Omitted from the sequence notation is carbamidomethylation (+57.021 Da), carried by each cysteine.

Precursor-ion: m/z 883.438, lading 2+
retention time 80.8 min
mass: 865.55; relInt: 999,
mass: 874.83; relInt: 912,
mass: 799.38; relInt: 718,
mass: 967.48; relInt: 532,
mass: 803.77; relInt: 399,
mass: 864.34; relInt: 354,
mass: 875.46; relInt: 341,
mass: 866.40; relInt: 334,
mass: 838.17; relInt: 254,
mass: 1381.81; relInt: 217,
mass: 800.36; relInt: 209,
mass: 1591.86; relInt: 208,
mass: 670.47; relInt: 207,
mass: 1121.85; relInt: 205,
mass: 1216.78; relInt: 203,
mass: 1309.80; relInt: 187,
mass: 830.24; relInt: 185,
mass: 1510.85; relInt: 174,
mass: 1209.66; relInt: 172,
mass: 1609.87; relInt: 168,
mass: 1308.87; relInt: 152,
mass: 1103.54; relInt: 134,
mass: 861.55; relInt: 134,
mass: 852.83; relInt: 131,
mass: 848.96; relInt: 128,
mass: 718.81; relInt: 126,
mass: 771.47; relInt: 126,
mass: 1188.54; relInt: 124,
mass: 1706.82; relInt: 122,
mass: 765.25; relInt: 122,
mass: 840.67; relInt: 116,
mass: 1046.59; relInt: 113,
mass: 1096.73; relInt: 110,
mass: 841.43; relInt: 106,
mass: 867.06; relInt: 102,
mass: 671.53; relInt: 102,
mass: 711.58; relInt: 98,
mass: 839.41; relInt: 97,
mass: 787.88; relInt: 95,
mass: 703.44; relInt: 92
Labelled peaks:
b(6): 670.47
b(6)+i: 671.53
y(6)-NH3: 703.44
b(7): 799.38
b(7)+i: 800.36
p-H2O^2: 874.83
y(8): 967.48
b(9): 1046.59
y(9): 1096.73
b(10): 1103.54
y(10): 1209.66
b(11): 1216.78
y(12): 1381.81
y(13): 1510.85
b(14): 1591.86
y(14): 1609.87
First choice: RVETALESCGLNFNR
Match confidence: 0.99
Chemical formula: C73H120N24O25S
Share of listed intensity explained: 46%
Backbone bonds with an ion: 10 of 14
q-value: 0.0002
Protein: 1-phosphatidylinositol 4,5-bisphosphate phosphodiesterase (PLCB3, A0A8C0MXB8)
Location: 185-199
Observed mass: 1764.861 Da
Residues the ladder does not order: T4-A5, S8-C9, N12-N14

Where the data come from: Sample from Canis lupus familiaris. Sample conditions: strain: MDCK; material: extracellular vesicles from conditioned medium; medium: MEM with 5% exosome-depleted FBS; extract: ultracentrifugation pellet, tryptic digest. Proteins were proteolysed with trypsin. Acquisition was done on LTQ Orbitrap Elite. Fragments were measured at unit resolution, so match them within 0.5 m/z.